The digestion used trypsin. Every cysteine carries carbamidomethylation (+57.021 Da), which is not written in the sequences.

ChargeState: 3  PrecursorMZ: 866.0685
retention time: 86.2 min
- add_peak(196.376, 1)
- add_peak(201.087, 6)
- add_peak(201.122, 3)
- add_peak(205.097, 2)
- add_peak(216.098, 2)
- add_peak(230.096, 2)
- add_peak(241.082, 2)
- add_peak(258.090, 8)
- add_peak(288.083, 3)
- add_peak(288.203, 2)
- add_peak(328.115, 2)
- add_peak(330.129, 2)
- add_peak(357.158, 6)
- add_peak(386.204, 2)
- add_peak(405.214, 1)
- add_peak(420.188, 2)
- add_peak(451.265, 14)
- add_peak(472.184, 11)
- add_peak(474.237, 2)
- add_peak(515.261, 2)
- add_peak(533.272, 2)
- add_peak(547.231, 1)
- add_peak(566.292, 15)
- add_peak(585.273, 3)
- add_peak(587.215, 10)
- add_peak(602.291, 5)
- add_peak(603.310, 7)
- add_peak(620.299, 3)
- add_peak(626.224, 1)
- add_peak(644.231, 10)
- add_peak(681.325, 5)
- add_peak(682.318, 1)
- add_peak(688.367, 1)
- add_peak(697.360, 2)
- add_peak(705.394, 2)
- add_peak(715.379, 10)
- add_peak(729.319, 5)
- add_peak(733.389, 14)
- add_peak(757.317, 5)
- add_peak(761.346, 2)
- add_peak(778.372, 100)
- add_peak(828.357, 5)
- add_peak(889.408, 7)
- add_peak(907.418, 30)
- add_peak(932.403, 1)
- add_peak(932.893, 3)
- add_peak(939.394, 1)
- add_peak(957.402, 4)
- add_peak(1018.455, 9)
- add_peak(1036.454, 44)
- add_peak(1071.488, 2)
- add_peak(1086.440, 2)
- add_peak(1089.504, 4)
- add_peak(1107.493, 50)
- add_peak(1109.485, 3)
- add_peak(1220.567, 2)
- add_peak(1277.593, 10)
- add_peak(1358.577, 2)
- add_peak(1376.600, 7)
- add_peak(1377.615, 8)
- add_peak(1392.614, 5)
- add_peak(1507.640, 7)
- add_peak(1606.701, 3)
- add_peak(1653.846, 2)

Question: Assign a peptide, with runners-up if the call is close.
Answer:
1. SLFGSQLPCVDN[Deamidated]GLAEEPDDYLR (0.98)

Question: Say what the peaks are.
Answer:
internal AE	201.087
b2	201.122
internal FG	205.097
internal SQ	216.098
internal PC-CO	230.096
internal PC	258.090
internal DN[Deamidated]G	288.083
y2	288.203
internal PDD	328.115
internal VDN[Deamidated]	330.129
internal PCV	357.158
internal GSQL	386.204
b4	405.214
internal FGSQ	420.188
y3	451.265
internal PCVD	472.184
b5-H2O	474.237
y4	566.292
internal PCVDN[Deamidated]	587.215
b6-H2O	602.291
b6	620.299
internal PCVDN[Deamidated]G	644.231
y5	681.325
a7	705.394
b7-H2O	715.379
b7	733.389
y6-NH3	761.346
y6	778.372
y7-H2O	889.408
y7	907.418
y16 2+	932.403
y8-H2O	1018.455
y8	1036.454
y9-H2O	1089.504
y9	1107.493
y10	1220.567
y11	1277.593
b13	1376.600
b13 isotope	1377.615
y12	1392.614
y13	1507.640
y14	1606.701